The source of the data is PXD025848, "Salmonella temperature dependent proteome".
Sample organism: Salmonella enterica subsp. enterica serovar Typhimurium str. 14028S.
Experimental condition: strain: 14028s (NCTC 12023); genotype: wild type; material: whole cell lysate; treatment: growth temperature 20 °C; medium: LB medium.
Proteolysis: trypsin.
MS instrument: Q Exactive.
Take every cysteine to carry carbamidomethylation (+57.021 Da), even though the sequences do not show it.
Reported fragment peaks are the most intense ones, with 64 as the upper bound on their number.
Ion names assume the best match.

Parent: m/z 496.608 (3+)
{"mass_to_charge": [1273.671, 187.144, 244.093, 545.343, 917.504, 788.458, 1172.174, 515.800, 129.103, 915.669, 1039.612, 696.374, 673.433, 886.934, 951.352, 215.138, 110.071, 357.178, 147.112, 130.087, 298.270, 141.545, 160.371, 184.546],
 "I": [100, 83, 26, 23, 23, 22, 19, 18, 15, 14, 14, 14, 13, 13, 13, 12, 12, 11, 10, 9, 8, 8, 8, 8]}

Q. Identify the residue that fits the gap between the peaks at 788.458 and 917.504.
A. They sit 129.046 apart, and that matches glutamate (E) (residue mass 129.043).

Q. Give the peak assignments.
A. 545.343 y5, 673.433 y6, 788.458 y7, 917.504 y8, 515.800 y9^2, 1273.671 y11, 215.138 b2, 187.144 a2, 244.093 internal DQ, 357.178 internal LDQ

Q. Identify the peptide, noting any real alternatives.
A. TLDQLEDKGLISR (very high, 99%)

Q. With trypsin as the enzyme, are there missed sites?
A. 1, located after K8.